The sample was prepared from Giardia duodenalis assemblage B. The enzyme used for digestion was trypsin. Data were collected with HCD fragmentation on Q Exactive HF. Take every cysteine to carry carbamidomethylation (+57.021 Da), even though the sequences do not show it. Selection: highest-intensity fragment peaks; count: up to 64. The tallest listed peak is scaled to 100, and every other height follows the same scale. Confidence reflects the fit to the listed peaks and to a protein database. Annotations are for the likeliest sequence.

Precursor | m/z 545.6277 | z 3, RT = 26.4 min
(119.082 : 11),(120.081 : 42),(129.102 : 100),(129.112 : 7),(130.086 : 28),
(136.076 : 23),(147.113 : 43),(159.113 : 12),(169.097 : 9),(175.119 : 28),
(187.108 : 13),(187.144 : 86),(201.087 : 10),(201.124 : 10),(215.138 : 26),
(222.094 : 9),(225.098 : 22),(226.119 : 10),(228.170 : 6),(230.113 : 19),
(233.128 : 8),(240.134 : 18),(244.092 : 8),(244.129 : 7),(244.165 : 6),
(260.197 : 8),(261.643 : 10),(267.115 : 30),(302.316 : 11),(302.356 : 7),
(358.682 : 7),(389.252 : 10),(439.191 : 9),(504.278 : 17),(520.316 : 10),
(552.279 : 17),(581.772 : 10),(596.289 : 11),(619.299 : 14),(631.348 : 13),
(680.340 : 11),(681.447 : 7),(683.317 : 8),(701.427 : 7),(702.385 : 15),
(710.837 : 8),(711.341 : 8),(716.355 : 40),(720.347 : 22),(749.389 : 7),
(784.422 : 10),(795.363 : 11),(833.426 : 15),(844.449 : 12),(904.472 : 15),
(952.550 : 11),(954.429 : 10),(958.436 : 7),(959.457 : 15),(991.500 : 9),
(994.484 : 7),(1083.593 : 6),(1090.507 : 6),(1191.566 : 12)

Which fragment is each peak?
- 129.102: y1-H2O
- 130.086: y1-NH3
- 147.113: y1
- 225.098: b2
- 439.191: b4
- 552.279: b5
- 581.772: b11^2
- 681.447: y6
- 683.317: b6
- 952.550: y9
- 954.429: b9
- 1083.593: y10

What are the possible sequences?
HSVDIMAAEHAVVKK [99%]
Further peaks fit a co-eluting peptide: TLTQTMDKPDDLTR, charge 3, m/z 545.61; its peaks: y1 175.119, b2 215.138, y3 389.252, y4 504.278, y5 619.299, y6 716.355, y7 844.449, y10 1191.566